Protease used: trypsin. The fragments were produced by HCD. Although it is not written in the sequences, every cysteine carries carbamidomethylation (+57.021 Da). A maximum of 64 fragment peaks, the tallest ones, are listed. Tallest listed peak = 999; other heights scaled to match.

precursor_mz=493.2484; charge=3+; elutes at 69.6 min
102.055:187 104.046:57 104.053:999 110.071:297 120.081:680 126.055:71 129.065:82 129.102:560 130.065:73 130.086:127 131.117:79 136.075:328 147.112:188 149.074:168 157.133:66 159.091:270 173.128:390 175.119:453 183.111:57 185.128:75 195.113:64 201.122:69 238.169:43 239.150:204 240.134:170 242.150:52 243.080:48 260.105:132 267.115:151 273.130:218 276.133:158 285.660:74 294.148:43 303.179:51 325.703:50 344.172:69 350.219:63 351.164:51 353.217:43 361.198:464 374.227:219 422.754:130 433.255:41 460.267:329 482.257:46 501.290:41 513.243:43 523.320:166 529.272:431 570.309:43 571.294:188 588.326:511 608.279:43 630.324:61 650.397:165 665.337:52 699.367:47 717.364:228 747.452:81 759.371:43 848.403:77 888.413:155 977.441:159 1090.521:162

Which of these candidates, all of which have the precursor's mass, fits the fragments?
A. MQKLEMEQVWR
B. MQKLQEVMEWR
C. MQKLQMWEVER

A, namely MQKLEMEQVWR. Matched b and y ions by option: 11 for A, 6 for B and 5 for C.

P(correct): 0.99
Fragment annotation: 102.055 = immonium E, 104.053 = immonium M, 159.091 = immonium W, 175.119 = y1, 243.080 = b2-NH3, 260.105 = b2, 344.172 = y2-NH3, 361.198 = y2, 460.267 = y3, 501.290 = b4, 570.309 = y4-H2O, 571.294 = y4-NH3, 588.326 = y4, 630.324 = b5, 665.337 = y10-NH3^2, 699.367 = y5-H2O, 717.364 = y5, 848.403 = y6, 977.441 = y7, 1090.521 = y8